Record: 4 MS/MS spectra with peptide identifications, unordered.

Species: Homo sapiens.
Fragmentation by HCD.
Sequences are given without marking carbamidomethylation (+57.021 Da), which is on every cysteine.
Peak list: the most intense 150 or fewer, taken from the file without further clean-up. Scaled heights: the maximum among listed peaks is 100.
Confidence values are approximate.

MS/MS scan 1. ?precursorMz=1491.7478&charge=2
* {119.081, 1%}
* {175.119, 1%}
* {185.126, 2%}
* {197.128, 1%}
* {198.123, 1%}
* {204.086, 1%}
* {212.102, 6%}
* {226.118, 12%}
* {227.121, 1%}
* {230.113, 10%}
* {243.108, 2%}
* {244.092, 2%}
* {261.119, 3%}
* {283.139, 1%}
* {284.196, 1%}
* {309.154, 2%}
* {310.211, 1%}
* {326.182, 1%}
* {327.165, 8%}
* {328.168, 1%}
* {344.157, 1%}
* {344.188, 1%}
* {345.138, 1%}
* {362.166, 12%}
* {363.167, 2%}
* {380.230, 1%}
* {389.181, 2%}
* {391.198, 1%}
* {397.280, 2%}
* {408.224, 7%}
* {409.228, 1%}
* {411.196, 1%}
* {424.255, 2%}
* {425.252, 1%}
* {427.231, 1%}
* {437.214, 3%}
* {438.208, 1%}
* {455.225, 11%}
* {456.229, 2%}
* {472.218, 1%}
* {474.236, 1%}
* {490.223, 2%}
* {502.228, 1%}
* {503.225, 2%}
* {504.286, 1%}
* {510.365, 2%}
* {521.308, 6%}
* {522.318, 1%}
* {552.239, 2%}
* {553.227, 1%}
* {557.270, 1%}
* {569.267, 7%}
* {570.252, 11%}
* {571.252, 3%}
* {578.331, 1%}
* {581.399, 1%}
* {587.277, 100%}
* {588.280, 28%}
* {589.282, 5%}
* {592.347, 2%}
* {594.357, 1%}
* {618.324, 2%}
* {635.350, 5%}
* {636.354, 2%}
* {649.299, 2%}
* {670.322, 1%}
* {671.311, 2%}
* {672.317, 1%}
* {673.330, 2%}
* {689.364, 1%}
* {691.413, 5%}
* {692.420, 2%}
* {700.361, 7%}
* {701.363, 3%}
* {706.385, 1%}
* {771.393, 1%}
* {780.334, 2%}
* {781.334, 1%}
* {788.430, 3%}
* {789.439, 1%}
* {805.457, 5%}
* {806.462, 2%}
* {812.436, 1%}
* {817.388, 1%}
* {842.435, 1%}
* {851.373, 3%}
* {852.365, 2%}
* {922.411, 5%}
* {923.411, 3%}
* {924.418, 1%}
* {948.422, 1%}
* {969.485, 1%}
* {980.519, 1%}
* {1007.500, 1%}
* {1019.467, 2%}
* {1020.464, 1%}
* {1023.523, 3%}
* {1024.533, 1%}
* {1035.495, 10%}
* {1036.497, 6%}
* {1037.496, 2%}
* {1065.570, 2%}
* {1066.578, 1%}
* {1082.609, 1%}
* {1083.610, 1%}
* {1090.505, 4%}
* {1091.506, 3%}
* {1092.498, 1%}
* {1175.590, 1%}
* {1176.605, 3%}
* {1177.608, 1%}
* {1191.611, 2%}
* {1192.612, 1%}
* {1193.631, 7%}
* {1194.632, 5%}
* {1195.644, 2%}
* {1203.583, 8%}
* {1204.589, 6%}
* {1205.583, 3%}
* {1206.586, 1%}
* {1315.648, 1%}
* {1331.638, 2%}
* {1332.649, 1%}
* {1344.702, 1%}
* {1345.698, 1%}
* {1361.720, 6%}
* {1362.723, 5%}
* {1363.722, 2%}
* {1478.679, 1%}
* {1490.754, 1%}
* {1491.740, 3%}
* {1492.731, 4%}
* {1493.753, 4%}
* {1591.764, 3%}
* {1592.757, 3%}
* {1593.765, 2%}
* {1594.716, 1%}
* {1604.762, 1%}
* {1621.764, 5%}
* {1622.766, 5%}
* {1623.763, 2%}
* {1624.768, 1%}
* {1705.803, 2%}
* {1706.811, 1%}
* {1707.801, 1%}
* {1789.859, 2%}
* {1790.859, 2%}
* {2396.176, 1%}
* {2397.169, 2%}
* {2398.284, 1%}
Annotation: 261.119 (y2 +QN), 362.166 (y3 +T), 490.223 (y4 +Q), 587.277 (y5 +P), 700.361 (y6 +I), 771.393 (y7 +A), 842.435 (y8 +A), 1621.764 (y15), 1789.859 (y17 +PA), 578.331 (b6), 691.413 (b7 +I), 805.457 (b8 +N), 1065.570 (b10 +PY), 1193.631 (b11 +Q), 1361.720 (b13 +PA), 2396.176 (b23), 243.108 (y2-H2O), 244.092 (y2-NH3), 344.157 (y3-H2O), 345.138 (y3-NH3), 472.218 (y4-H2O), 569.267 (y5-H2O), 570.252 (y5-NH3), 788.430 (b8-NH3), 1176.605 (b11-NH3), 1344.702 (b13-NH3), 1491.740 (precursor^2), 185.126 (int(AI)), 197.128 (int(VP)), 198.123 (int(QP-CO)), 212.102 (int(PN)), 226.118 (int(QP)), 230.113 (int(QT)), 309.154 (int(PNP)), 310.211 (int(PVI)), 327.165 (int(PQT)), 389.181 (int(PYQ)), 408.224 (int(VPNP)), 424.255 (int(NPVI)), 455.225 (int(PQTQ)), 502.228 (int(PPSGY)), 503.225 (int(NPYQ)), 521.308 (int(PNPVI)), 557.270 (int(PYQPA)), 635.350 (int(PNPVIN)), 649.299 (int(PPSGYF)), 227.121 (int(QP) isotope), 328.168 (int(PQT) isotope), 363.167 (y3 isotope), 409.228 (int(VPNP) isotope), 456.229 (int(PQTQ) isotope), 571.252 (y5-NH3 isotope), 588.280 (y5 isotope), 589.282 (y5 2nd isotope), 636.354 (int(PNPVIN) isotope), 692.420 (b7 isotope), 701.363 (y6 isotope), 789.439 (b8-NH3 isotope), 806.462 (b8 isotope), 1066.578 (b10 isotope), 1177.608 (b11-NH3 isotope), 1194.632 (b11 isotope), 1195.644 (b11 2nd isotope), 1345.698 (b13-NH3 isotope), 1362.723 (b13 isotope), 1363.722 (b13 2nd isotope), 1622.766 (y15 isotope), 1623.763 (y15 2nd isotope), 1624.768 (y15 3rd isotope), 1790.859 (y17 isotope), 2397.169 (b23 isotope)
Top candidate: AVPNPVINPYQPAPPSGYFMAAIPQTQN (fairly confident, 90%)

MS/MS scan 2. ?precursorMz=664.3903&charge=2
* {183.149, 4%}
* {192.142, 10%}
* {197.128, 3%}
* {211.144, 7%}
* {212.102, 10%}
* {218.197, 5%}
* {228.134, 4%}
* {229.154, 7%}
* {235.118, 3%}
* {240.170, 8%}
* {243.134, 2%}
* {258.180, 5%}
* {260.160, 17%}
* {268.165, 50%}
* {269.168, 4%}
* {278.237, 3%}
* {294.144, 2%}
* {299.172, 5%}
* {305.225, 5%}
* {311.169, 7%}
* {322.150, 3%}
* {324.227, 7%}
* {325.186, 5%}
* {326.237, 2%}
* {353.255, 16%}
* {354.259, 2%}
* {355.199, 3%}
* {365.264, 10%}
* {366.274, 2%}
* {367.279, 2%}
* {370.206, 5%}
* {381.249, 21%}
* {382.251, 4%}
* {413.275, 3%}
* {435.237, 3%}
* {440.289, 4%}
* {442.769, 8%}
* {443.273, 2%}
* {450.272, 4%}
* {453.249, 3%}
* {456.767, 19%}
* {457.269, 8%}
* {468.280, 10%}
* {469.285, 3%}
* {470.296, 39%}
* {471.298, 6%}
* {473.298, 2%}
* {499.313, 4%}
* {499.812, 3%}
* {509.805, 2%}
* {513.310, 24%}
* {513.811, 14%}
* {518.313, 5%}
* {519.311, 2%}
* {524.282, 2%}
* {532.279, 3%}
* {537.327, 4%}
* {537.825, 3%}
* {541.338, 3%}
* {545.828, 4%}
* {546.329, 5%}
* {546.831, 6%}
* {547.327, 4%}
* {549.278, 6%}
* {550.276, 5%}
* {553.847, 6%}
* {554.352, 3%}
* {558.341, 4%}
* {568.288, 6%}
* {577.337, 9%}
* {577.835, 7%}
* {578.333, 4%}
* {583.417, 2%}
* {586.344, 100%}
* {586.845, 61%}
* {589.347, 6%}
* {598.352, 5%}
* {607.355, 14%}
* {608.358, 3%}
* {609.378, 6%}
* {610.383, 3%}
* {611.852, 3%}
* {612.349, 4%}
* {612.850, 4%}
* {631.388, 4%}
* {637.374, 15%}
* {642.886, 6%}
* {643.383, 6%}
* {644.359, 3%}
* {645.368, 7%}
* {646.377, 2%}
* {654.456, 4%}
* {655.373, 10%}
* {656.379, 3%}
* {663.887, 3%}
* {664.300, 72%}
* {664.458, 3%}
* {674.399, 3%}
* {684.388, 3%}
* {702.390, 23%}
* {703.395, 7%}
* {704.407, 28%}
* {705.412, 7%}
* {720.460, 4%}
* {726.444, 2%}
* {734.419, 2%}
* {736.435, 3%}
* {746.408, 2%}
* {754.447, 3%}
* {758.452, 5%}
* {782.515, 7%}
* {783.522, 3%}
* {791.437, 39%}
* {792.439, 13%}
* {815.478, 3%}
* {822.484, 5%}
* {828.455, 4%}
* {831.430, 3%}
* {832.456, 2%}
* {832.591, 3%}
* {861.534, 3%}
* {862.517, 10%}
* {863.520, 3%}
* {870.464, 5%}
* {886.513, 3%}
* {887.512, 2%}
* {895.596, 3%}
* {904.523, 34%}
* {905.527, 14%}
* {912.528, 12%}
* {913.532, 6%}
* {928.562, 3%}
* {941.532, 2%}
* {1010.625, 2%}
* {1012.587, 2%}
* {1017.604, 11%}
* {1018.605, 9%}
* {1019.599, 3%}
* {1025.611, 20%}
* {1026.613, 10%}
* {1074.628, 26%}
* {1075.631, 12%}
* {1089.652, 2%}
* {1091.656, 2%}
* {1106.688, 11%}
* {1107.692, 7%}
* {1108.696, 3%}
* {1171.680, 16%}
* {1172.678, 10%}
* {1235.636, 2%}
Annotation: 260.160 (y2 +LQ), 470.296 (y4 +PL), 607.355 (y5 +H), 704.407 (y6 +P), 791.437 (y7 +S), 904.523 (y8 +L), 1017.604 (y9 +L), 1074.628 (y10 +G), 1171.680 (y11 +P), 586.344 (y11^2), 311.169 (b3 +[Carbamyl]-IPG), 243.134 (y2-NH3), 886.513 (y8-H2O), 577.337 (y11-H2O^2), 268.165 (int(PGL)), 322.150 (int(SPH)), 324.227 (int(PLL)), 381.249 (int(PGLL)), 435.237 (int(LSPH)), 468.280 (int(PGLLS)), 558.341 (int(PHPLL)), 269.168 (int(PGL) isotope), 382.251 (int(PGLL) isotope), 469.285 (int(PGLLS) isotope), 471.298 (y4 isotope), 577.835 (y11-H2O^2 isotope), 578.333 (y11-H2O^2 2nd isotope), 586.845 (y11^2 isotope), 608.358 (y5 isotope), 705.412 (y6 isotope), 792.439 (y7 isotope), 887.512 (y8-H2O isotope), 905.527 (y8 isotope), 1018.605 (y9 isotope), 1075.631 (y10 isotope), 1172.678 (y11 isotope)
Top candidate: [Carbamyl]-IPGLLSPHPLLQ (confident, 99%)

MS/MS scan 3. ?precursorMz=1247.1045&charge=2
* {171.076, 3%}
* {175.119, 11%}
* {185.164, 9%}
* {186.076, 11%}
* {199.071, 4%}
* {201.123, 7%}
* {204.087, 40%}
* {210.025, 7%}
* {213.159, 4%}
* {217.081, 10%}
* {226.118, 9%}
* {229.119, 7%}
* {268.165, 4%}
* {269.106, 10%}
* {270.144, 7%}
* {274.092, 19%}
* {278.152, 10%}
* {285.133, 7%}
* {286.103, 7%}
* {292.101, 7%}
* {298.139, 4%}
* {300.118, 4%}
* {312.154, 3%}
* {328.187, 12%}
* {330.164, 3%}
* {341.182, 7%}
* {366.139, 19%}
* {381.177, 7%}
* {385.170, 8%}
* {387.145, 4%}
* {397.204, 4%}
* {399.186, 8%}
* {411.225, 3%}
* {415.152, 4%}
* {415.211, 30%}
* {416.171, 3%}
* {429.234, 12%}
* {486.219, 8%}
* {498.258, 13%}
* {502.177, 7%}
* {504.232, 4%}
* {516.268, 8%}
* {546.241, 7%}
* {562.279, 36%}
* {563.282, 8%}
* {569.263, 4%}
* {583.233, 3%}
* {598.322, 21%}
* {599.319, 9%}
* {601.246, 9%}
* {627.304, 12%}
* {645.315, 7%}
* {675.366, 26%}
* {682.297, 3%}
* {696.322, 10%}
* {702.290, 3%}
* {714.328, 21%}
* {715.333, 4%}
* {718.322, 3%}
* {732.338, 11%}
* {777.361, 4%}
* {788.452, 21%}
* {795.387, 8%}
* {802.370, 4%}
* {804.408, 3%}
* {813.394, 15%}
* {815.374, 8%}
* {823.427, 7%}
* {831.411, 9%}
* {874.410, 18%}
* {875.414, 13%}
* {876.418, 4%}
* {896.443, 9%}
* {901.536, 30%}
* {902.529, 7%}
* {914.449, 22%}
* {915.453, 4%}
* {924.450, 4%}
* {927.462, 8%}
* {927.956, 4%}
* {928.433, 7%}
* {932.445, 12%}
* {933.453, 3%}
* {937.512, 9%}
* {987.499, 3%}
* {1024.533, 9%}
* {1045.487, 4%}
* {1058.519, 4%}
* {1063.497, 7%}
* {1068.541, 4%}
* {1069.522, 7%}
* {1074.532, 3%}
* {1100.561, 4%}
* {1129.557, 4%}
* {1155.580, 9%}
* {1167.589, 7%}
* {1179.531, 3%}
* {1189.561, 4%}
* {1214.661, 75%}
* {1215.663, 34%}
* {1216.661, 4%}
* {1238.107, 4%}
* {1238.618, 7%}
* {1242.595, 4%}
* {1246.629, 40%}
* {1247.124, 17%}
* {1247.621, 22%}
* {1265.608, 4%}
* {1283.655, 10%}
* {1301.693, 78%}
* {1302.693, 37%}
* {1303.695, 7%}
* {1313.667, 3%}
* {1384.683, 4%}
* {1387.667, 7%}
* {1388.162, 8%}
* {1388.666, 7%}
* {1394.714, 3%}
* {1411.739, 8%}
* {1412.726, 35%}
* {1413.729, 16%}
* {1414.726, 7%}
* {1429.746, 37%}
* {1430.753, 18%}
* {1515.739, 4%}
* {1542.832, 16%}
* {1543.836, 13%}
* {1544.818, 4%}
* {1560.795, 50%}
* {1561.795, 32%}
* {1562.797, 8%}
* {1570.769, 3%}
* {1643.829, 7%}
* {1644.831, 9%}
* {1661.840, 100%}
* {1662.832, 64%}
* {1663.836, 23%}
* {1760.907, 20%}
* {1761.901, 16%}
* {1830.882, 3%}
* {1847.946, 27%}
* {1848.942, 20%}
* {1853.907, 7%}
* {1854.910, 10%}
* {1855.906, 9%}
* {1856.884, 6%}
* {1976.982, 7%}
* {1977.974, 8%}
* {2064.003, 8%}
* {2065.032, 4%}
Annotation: 278.152 (y2 +MK), 415.211 (y3 +H), 562.279 (y4 +F), 675.366 (y5 +L), 788.452 (y6 +L), 901.536 (y7 +I), 1214.661 (y10 +PTD), 1301.693 (y11 +S), 1429.746 (y12 +Q), 1560.795 (y13 +M), 1661.840 (y14 +T), 1760.907 (y15 +V), 1847.946 (y16 +S), 1976.982 (y17 +E), 2064.003 (y18 +S), 213.159 (b2 +VL), 328.187 (b3 +D), 429.234 (b4 +T), 516.268 (b5 +S), 645.315 (b6 +E), 732.338 (b7 +S), 831.411 (b8 +V), 932.445 (b9 +T), 1063.497 (b10 +M), 397.204 (y3-H2O), 1411.739 (y12-H2O), 1412.726 (y12-NH3), 1643.829 (y14-H2O), 1644.831 (y14-NH3), 1074.532 (y19-NH3^2), 411.225 (b4-H2O), 498.258 (b5-H2O), 627.304 (b6-H2O), 714.328 (b7-H2O), 813.394 (b8-H2O), 914.449 (b9-H2O), 1045.487 (b10-H2O), 185.164 (a2), 1238.107 (precursor-NH3^2), 1246.629 (precursor^2), 199.071 (int(DT-H2O)), 201.123 (int(VT)), 217.081 (int(DT)), 229.119 (int(LD)), 269.106 (int(HM)), 285.133 (int(FH)), 312.154 (int(LDT-H2O)), 330.164 (int(LDT)), 563.282 (y4 isotope), 715.333 (b7-H2O isotope), 915.453 (b9-H2O isotope), 933.453 (b9 isotope), 1215.663 (y10 isotope), 1216.661 (y10 2nd isotope), 1238.618 (precursor-NH3^2 isotope), 1247.124 (precursor^2 isotope), 1247.621 (precursor^2 2nd isotope), 1302.693 (y11 isotope), 1303.695 (y11 2nd isotope), 1413.729 (y12-NH3 isotope), 1414.726 (y12-NH3 2nd isotope), 1430.753 (y12 isotope), 1561.795 (y13 isotope), 1562.797 (y13 2nd isotope), 1662.832 (y14 isotope), 1663.836 (y14 2nd isotope), 1761.901 (y15 isotope), 1848.942 (y16 isotope), 1977.974 (y17 isotope)
Top candidate: VLDTSESVTMQSPTDILLFHMK with an M+1 precursor (fairly confident, 90%)

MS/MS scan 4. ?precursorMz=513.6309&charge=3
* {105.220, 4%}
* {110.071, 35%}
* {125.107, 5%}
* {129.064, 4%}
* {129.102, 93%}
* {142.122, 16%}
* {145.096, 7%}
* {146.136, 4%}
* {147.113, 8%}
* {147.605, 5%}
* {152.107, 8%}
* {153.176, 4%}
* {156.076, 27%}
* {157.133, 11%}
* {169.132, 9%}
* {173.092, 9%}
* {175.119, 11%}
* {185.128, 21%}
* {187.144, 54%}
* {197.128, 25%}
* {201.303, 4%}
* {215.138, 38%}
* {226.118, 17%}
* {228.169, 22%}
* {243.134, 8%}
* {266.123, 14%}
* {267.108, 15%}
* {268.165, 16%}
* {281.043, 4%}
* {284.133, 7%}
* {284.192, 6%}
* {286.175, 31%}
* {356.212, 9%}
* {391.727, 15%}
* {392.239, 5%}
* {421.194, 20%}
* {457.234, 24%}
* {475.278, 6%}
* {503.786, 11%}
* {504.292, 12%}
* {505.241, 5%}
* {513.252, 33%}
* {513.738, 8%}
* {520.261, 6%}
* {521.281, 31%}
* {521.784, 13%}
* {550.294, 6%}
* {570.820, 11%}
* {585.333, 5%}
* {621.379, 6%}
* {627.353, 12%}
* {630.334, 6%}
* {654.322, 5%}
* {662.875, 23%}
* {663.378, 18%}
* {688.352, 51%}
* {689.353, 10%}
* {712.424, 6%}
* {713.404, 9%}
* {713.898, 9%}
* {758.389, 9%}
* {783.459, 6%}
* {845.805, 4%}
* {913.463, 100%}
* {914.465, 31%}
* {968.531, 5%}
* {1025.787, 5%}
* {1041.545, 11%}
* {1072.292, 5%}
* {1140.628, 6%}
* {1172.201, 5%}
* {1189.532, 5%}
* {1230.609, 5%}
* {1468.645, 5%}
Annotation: 156.076 (y1 +H), 284.133 (y2 +Q), 421.194 (y3 +H), 520.261 (y4 +V), 688.352 (y6 +PA), 913.463 (y8 +PQ), 457.234 (y8^2), 1041.545 (y9 +K), 521.281 (y9^2), 1140.628 (y10 +V), 570.820 (y10^2), 627.353 (y11^2 +I), 662.875 (y12^2 +A), 713.404 (y13^2 +T), 215.138 (b2 +LT), 286.175 (b3 +A), 266.123 (y2-H2O), 267.108 (y2-NH3), 197.128 (b2-H2O), 268.165 (b3-H2O), 187.144 (a2), 145.096 (int(TA-CO)), 157.133 (int(AI-CO)), 173.092 (int(TA)), 185.128 (int(AI)), 226.118 (int(PQ)), 228.169 (int(VK)), 630.334 (int(PQPAVH)), 110.071 (Imm-H), 521.784 (y9^2 isotope), 663.378 (y12^2 isotope), 689.353 (y6 isotope), 914.465 (y8 isotope)
Top candidate: LTAIVKPQPAVHQH (confident, 99%)